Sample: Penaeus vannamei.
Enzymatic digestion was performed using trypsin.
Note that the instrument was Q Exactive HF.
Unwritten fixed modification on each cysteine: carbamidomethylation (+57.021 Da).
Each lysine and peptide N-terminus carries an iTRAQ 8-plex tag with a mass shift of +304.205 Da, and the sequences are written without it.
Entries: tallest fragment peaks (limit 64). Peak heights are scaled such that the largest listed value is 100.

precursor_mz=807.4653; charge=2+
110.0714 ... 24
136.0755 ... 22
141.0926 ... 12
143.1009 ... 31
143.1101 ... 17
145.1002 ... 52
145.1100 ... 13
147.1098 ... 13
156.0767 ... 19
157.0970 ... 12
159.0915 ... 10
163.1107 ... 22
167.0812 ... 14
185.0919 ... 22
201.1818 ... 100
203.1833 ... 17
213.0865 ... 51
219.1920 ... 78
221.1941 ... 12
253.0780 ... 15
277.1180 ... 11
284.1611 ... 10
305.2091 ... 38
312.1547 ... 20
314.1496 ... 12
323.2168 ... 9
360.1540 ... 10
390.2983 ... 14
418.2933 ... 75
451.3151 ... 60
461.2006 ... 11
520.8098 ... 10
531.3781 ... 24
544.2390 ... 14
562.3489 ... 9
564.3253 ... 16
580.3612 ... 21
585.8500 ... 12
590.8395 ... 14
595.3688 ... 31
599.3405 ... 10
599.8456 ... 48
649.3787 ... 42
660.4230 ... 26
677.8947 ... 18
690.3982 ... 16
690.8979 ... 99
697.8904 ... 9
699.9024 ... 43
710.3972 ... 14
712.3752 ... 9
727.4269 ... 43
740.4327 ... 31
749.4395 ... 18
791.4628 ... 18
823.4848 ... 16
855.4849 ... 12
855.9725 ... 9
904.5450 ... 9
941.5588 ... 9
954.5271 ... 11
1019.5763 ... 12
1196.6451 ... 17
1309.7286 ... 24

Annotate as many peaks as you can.
- y1, 451.3151
- y3, 595.3688
- y4, 710.3972
- y5, 823.4848
- y6, 954.5271
- y8, 1196.6451
- b1, 418.2933
- b2, 531.3781
- b3, 660.4230
- b4, 791.4628
- b5, 904.5450
- b6, 1019.5763
- a1, 390.2983
- cleaved tag, 305.2091

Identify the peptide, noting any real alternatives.
ILEMIDSGK (confidence 0.90)